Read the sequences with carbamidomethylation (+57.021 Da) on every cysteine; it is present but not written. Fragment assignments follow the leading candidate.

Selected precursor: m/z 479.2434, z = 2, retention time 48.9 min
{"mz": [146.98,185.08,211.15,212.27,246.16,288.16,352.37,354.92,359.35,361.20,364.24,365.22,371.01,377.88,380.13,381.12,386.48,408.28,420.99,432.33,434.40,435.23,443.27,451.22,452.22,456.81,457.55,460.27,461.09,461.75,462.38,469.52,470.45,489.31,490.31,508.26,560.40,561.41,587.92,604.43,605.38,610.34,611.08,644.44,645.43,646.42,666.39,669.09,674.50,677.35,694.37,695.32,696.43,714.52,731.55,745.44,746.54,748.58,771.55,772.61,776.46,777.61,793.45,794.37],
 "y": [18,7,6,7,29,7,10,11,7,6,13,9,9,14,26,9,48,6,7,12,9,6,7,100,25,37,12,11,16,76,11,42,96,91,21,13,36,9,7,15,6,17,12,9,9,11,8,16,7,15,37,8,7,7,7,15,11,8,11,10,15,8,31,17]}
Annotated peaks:
146.98: y1
246.16: y2
380.13: b4-H2O
386.48: y7(2+)
432.33: y3
451.22: b5-H2O
470.45: precursor-H2O(2+)
489.31: y4
490.31: y4 13C
508.26: b6-H2O
560.40: y5
561.41: y5 13C
674.50: y6
694.37: b7-H2O
771.55: y7
793.45: b8-H2O
Candidate peptides:
  EGPNAGWVK, 99%
Mods: none; Elemental formula: C43H64N12O13; Mass error: +0.7 ppm; Matched intensity: 49%; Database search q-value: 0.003; Source protein: FAD/NAD(P)-binding domain-containing protein (MXAN_0181, Q1DFV9); Species: Myxococcus xanthus; Neutral mass: 956.472 Da; Residues whose order the peaks leave open: E1-G2

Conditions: Sample species: Myxococcus xanthus DK 1622. Sample details: strain: DK1622; material: colony cells from interaction zone; medium: CTT agar (1.5%); pairing: wild type with wild type (non-boundary); genotype: wild type. enzyme=trypsin. Which instrument and fragmentation? LTQ Orbitrap Velos and CID. Fragment m/z values are accurate only to about 0.5.